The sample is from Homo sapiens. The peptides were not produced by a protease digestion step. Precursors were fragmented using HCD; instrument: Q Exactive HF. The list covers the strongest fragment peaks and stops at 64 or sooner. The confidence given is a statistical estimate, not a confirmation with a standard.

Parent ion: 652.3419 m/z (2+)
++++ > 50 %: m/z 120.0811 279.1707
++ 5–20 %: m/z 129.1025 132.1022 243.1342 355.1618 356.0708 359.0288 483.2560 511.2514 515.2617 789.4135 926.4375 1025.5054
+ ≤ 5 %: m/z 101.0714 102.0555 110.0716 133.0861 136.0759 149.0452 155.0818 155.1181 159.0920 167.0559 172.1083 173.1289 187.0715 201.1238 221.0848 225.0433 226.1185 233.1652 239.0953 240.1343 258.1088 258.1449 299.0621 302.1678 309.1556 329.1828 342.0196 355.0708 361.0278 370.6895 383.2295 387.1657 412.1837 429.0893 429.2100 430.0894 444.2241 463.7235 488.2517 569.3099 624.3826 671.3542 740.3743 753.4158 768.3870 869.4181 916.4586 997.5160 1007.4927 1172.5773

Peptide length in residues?
The peptide has 12 residues.

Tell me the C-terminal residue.
The residue is leucine or isoleucine (L/I).

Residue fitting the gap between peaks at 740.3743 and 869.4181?
Gap of 129.0438 observed, consistent with residue mass 129.0426 for glutamate (E).

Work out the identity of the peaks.
132.10 y1, 279.17 y2, 789.41 y8, 258.14 b2, 444.22 b3, 515.26 b4, 740.37 b7, 370.69 b7 2+, 869.42 b8, 926.44 b9, 463.72 b9 2+, 1025.51 b10, 1172.58 b11, 240.13 b2-H2O, 1007.49 b10-H2O, 997.52 a10, 155.08 internal-PG, 187.07 internal-EG, 226.12 internal-APG, 258.11 internal-GAE, 355.16 internal-PGAE, 387.17 internal-EWA, 412.18 internal-PGAEG, 511.25 internal-PGAEGV, 102.06 E immonium, 120.08 F immonium, 159.09 W immonium

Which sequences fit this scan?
{"KEWAPGAEGVFL": "high, 99%"}

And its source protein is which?
1,4-alpha-glucan-branching enzyme (GBE1, Q04446), residues 89 to 100.

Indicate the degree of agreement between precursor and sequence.
The mass error is +6.4 ppm, as the calculated m/z is 652.3377.